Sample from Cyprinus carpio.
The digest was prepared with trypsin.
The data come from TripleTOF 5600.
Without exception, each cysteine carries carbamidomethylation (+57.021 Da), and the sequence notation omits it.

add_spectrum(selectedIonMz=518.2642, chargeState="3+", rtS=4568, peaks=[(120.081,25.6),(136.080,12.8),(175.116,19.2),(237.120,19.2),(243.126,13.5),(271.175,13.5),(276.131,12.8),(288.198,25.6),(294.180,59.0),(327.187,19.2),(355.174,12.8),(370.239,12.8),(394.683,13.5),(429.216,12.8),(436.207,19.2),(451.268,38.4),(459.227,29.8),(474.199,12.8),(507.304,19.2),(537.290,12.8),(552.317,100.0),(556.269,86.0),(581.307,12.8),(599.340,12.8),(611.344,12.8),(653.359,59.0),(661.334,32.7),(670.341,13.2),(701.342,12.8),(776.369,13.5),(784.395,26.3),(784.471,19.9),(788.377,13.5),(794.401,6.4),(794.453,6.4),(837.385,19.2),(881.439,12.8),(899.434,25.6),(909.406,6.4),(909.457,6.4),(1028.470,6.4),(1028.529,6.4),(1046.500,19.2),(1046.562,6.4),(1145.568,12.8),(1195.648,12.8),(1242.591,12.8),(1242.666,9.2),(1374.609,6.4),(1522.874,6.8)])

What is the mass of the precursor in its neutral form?
Subtract 1.00728 from the m/z and multiply the result by 3: 1551.771 Da.

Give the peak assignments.
175.12  y1 +R
288.20  y2 +L
451.27  y3 +Y
552.32  y4 +T
653.36  y5 +T
327.19  y5 2+
784.40  y6 +M
899.43  y7 +D
1046.50  y8 +F
1145.57  y9 +V
670.34  y11 2+ +PP
271.18  y2-NH3
1028.47  y8-H2O
661.33  y11-H2O 2+
294.18  int(PPV)
459.23  int(PVFD)
120.08  immonium F

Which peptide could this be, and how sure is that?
{"VNPPVFDMTTYLR": "almost certain"}

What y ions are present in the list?
y1, y2, y3, y4, y5, y6, y7, y8, y9 and y11.